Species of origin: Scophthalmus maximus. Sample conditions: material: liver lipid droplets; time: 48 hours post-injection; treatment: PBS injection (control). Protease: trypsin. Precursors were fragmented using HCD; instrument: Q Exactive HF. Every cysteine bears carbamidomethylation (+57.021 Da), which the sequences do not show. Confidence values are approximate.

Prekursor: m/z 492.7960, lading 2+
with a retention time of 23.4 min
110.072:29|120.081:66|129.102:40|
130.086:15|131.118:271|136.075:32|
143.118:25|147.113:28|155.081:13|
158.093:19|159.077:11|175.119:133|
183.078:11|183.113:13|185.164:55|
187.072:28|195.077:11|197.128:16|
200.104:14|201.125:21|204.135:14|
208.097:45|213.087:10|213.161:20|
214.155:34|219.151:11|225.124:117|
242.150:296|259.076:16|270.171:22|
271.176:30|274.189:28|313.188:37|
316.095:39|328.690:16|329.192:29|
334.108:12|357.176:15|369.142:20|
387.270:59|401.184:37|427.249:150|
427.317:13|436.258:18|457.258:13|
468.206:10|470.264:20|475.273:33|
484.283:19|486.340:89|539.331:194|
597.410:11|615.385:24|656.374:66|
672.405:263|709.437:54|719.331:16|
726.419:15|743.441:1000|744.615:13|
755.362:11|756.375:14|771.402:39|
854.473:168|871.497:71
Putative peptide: LQAGEVLVR (secure)
PTMs: none | Molecular formula: C43H77N13O13 | Theoretical neutral mass: 983.5764 Da | Mass error: +1.1 ppm | Matched intensity: 66% | Backbone bonds with an ion: 8 of 8 | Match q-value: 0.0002 | Precursor neutral mass: 983.577 Da
Peak labels: 175.119: y1; 274.189: y2; 387.270: y3; 486.340: y4; 615.385: y5; 672.405: y6; 743.441: y7; 871.497: y8; 436.258: y8^2; 242.150: b2; 313.188: b3; 158.093: y1-NH3; 726.419: y7-NH3; 854.473: y8-NH3; 427.249: y8-H2O^2; 225.124: b2-NH3; 214.155: a2; 484.283: p-NH3^2; 159.077: int(GE-CO); 185.164: int(VL-CO); 187.072: int(GE); 200.104: int(QA); 213.161: int(VL); 357.176: int(AGEV)